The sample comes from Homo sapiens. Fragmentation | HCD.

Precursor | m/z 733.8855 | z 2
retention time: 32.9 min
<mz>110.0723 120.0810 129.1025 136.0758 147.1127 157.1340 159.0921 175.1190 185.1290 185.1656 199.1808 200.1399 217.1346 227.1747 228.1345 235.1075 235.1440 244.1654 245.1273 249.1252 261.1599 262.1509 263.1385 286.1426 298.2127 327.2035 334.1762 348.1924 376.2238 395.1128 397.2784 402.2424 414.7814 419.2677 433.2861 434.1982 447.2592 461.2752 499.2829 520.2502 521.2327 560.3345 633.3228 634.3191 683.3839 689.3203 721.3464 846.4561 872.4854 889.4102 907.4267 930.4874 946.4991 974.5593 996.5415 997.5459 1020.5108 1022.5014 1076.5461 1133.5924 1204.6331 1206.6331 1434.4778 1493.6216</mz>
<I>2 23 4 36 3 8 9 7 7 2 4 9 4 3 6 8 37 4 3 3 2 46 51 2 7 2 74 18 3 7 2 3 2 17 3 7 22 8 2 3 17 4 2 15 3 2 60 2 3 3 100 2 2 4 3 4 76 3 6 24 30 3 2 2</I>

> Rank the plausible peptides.
VYAILWSLSGDSR
ID confidence: confident
Competing matches: n/a

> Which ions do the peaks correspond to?
immonium Y 136.08; internal AI-CO 157.13; immonium W 159.09; y1 175.12; internal AI 185.13; internal IL-CO 199.18; internal IL 227.17; internal YA 235.11; a2 235.14; b2-H2O 245.13; y2 262.15; b2 263.14; internal AIL 298.21; b3 334.18; internal YAI 348.19; a4 419.27; y4 434.20; b4 447.26; internal YAIL 461.28; y5 521.23; y6 634.32; y7 721.35; y8-H2O 889.41; y8 907.43; y9 1020.51; y10 1133.59; y11 1204.63

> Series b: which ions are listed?
b2, b3 and b4.

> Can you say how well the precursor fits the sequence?
Against the calculated m/z of 733.8855, the error is -0.1 ppm.